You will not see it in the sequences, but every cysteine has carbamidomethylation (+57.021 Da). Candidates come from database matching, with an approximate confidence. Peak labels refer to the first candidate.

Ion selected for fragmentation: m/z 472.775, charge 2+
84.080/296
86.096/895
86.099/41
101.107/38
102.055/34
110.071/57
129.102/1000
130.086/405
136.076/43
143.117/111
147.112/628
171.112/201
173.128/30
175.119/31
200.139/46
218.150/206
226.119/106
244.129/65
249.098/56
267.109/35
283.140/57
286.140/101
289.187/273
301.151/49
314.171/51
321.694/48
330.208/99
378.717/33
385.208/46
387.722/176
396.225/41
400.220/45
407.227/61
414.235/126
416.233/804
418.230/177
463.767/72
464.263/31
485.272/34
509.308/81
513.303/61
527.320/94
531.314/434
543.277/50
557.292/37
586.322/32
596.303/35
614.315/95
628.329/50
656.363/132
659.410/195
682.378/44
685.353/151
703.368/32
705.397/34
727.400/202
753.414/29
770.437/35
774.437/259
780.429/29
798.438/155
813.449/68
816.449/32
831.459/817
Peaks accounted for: none made
Peptide matches: no peptide assigned

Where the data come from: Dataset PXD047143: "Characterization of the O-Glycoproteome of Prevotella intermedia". The sample analysed here came from Prevotella intermedia ATCC 25611 = DSM 20706. Sample conditions: strain: ATCC 25611. The peptides come from proteins digested with trypsin. The data come from Orbitrap Fusion Lumos.